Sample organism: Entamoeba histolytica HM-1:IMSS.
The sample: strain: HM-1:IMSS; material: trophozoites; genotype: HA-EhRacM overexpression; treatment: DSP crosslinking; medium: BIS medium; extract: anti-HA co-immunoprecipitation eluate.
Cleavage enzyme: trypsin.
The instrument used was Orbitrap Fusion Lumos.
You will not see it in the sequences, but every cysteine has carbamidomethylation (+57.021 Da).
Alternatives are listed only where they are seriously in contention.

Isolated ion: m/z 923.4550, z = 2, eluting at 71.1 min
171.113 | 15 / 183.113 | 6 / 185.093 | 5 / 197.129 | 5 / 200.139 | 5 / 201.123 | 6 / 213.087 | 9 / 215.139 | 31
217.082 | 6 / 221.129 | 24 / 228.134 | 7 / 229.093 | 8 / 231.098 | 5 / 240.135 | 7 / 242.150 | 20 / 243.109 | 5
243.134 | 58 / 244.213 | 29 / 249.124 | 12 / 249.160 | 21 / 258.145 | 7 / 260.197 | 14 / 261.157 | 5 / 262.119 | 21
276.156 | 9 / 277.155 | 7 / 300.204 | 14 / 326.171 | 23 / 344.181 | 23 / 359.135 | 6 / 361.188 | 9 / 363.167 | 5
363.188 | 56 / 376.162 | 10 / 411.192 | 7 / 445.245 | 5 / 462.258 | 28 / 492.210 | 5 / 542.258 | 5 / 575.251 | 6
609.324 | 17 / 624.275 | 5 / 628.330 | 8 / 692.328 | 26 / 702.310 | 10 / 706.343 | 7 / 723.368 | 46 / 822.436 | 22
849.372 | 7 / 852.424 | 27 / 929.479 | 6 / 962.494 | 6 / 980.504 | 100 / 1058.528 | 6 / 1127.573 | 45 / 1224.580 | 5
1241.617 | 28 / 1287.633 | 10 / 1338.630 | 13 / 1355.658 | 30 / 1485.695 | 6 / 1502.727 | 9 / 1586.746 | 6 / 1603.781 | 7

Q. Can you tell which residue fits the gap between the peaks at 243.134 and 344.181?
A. The two peaks differ by 101.047; this matches threonine (T), residue mass 101.048.

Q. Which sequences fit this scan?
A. IETFNNFGTVNFVSEK [99%]

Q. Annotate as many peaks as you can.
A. y2 (276.156) | y3 (363.188) | y4 (462.258) | y5 (609.324) | y6 (723.368) | y7 (822.436) | y9 (980.504) | y10 (1127.573) | y11 (1241.617) | y12 (1355.658) | y13 (1502.727) | y14 (1603.781) | b2 (243.134) | b3 (344.181) | y2-H2O (258.145) | y6-NH3 (706.343) | y9-H2O (962.494) | y11-NH3 (1224.580) | y12-NH3 (1338.630) | y13-NH3 (1485.695) | y14-NH3 (1586.746) | b3-H2O (326.171) | b6-NH3 (702.310) | b7-NH3 (849.372) | a2 (215.139) | int TV-H2O (183.113) | int TV (201.123) | int ET-H2O (213.087) | int SE (217.082) | int TF-CO (221.129) | int NN (229.093) | int ET (231.098) | int TF (249.124) | int FN (262.119) | int VNF (361.188) | int TFN (363.167) | int FNN (376.162) | int ETFN (492.210)

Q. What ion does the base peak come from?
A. For m/z 980.504, the assignment is y9: the last 9 residues (GTVNFVSEK), charge 1+.

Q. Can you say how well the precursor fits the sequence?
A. The m/z calculates to 923.4545, so the error is +0.5 ppm.

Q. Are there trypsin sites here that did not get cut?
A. None present.

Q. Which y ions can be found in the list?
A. y2, y3, y4, y5, y6, y7, y9, y10, y11, y12, y13 and y14.